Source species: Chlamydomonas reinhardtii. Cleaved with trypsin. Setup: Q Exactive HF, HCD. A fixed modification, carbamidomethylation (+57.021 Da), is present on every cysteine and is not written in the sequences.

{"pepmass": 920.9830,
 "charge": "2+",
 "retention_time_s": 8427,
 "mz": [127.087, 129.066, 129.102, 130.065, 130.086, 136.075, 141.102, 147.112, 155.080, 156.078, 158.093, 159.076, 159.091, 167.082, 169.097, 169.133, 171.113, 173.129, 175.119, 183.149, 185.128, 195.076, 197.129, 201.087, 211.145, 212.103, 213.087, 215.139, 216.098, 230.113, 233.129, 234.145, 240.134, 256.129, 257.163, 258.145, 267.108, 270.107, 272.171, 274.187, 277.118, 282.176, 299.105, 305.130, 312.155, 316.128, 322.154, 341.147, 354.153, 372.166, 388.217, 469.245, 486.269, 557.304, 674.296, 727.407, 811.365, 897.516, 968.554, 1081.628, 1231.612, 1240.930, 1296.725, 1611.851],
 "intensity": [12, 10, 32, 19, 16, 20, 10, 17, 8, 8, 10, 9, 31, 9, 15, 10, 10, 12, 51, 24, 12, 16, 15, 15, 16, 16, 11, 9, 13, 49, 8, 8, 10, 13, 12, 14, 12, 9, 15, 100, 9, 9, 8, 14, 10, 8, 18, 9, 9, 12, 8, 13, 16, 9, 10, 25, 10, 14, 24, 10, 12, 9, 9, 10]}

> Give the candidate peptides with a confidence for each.
TQWESQLAAVGLAPDVR (0.99)

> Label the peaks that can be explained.
ion	m/z
y2	274.19
y1	175.12
b2	230.11
imm(W)	159.09
y7	727.41
y10	968.55
y4	486.27
b2-H2O	212.10
int. AP	169.10
y9	897.52
y4-NH3	469.25
int. SQ	216.10
y2-NH3	257.16
int. LA	185.13
b2-NH3	213.09
int. AP-CO	141.10
y1-NH3	158.09
y15	1611.85
int. PDV	312.16
y11	1081.63
int. AV	171.11
y13	1296.73
y5	557.30
int. WE	316.13

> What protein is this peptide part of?
Central apparatus associated protein C1a-86 (CHLRE_02g112100v5, Q45QX3), residues 239 to 255.